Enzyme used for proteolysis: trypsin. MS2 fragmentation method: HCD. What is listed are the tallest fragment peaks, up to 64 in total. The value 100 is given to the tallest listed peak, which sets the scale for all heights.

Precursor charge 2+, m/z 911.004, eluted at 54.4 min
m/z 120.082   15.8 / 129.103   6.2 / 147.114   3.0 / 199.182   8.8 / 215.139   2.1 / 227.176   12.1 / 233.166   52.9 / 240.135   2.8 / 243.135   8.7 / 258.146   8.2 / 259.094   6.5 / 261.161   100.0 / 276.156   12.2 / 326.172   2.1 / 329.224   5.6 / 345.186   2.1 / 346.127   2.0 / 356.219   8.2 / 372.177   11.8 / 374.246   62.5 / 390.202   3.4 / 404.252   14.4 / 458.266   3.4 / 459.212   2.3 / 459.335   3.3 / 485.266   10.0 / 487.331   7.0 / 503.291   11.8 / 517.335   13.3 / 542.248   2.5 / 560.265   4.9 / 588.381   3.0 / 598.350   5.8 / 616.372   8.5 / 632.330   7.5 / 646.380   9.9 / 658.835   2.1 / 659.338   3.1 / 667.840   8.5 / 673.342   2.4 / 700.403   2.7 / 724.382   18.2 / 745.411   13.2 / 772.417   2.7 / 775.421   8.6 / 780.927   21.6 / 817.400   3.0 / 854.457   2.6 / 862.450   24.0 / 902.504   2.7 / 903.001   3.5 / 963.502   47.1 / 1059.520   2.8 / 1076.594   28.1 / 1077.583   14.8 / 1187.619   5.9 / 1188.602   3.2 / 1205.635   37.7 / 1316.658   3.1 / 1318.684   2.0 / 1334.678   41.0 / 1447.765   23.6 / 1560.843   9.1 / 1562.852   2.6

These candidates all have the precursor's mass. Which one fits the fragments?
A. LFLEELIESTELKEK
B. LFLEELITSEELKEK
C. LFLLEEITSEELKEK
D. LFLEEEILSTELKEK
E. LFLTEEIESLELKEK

Candidate C: LFLLEEITSEELKEK. Compare the matched b and y ions: 17 for A, 19 for B, 22 for C, 14 for D and 12 for E.

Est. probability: 99%
Peaks accounted for:
* 261.161 = b2
* 374.246 = b3
* 233.166 = a2
* 963.502 = y8
* 1334.678 = y11
* 1205.635 = y10
* 1076.594 = y9
* 862.450 = y7
* 1447.765 = y12
* 780.927 = y13^2
* 724.382 = y12^2
* 120.082 = F immonium
* 404.252 = y3
* 517.335 = y4
* 745.411 = b6
* 276.156 = y2
* 227.176 = int(LL)
* 372.177 = int(LEE)
* 503.291 = int(FLLE)
* 485.266 = int(LLEE)
* 646.380 = y5
* 1560.843 = y13
* 199.182 = int(LL-CO)
* 243.135 = int(LE)
* 775.421 = y6
* 667.840 = y11^2
* 616.372 = b5
* 356.219 = int(LLE)
* 258.146 = y2-H2O
* 487.331 = b4
* 259.094 = int(EE)
* 129.103 = y1-H2O
* 1187.619 = y10-H2O
* 459.335 = a4
* 1188.602 = y10-NH3
* 1316.658 = y11-H2O
* 659.338 = y11-H2O^2+i
* 588.381 = a5
* 147.114 = y1
* 772.417 = y13-NH3^2
* 854.457 = y14^2
* 459.212 = int(SEEL)
* 658.835 = y11-H2O^2
* 215.139 = int(IT)
* 346.127 = int(SEE)